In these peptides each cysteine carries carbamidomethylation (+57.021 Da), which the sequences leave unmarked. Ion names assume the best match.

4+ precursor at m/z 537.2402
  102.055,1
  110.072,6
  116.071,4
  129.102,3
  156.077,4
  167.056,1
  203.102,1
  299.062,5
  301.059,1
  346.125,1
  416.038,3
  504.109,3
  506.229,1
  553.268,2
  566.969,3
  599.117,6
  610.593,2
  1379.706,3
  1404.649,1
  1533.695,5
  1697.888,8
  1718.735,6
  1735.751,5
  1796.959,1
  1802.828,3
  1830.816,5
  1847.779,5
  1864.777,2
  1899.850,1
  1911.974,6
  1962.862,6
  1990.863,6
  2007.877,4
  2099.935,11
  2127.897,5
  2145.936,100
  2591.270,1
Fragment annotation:
y1	156.08
y10	1404.65
y11	1533.70
y13	1735.75
y14	1864.78
b15	1830.82
b16	1990.86
y13-NH3	1718.74
y14-NH3	1847.78
a15	1802.83
a16	1962.86
parent	2145.94
immonium E	102.06
immonium H	110.07
Top candidate: [Gln->pyro-Glu]-QGLESDERFRTRENECH, probability 90%
Modifications: cyclisation to pyroglutamate on the N-terminus; Monoisotopic mass: 2144.9294 Da; Cleavages seen: 6 of 16; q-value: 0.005; From protein: Peroxiredoxin-4 (Prdx4, O08807); Protein's organism: Mus musculus; Neutral mass: 2144.932 Da; Residues whose order the peaks leave open: Q1-L3, S5-D6, R8-E15

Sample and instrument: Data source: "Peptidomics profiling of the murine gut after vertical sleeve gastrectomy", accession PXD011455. The sample under study is from Mus musculus. Conditions of this sample: extract: 80% acetonitrile supernatant, HLB solid phase extraction, reduced and alkylated peptides. Proteolytic digestion was not part of the sample preparation. Source instrument: Q Exactive.